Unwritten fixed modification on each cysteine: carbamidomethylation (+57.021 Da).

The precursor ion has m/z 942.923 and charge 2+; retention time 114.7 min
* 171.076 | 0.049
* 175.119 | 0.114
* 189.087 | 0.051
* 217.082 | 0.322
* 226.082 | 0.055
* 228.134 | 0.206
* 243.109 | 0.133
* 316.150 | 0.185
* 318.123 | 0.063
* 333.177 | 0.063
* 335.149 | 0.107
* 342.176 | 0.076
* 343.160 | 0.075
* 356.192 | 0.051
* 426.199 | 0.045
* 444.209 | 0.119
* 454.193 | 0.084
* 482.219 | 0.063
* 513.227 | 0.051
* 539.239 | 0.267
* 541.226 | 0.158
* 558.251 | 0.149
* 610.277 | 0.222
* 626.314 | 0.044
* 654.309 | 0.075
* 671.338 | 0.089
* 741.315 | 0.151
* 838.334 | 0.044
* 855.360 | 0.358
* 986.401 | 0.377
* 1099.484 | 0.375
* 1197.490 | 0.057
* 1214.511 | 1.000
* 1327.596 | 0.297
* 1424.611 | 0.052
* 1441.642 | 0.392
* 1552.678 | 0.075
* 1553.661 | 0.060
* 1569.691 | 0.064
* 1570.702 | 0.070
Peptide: TDVQNIDLMNMAGFCR, 0.99
Theoretical neutral mass: 1883.8328 Da
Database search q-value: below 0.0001
Neutral mass: 1883.831 Da
Assignments: 1214.511 (y10), 1441.642 (y12), 986.401 (y8), 1099.484 (y9), 855.360 (y7), 217.082 (b2), 1327.596 (y11), 539.239 (y4), 610.277 (y5), 228.134 (internal VQ), 316.150 (b3), 541.226 (b5-17), 741.315 (y6), 558.251 (b5), 243.109 (internal QN), 444.209 (b4), 175.119 (y1), 335.149 (y2), 671.338 (b6), 342.176 (internal VQN), 654.309 (b6-17), 1552.678 (y13-17), 343.160 (internal DVQ), 1570.702 (y13 iso1), 1569.691 (y13), 318.123 (y2-17), 482.219 (y3), 1197.490 (y10-17), 1424.611 (y12-17), 356.192 (internal QNI), 189.087 (a2), 426.199 (b4-18), 838.334 (y7-17)

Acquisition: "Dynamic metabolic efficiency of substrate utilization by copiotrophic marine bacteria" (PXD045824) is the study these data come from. Species listed for the study: Alteromonas macleodii and Ruegeria pomeroyi DSS-3. Conditions of this sample: strain: DSS-3; material: cells; medium: acetate. Digest: trypsin. Instrument of acquisition: Orbitrap Fusion.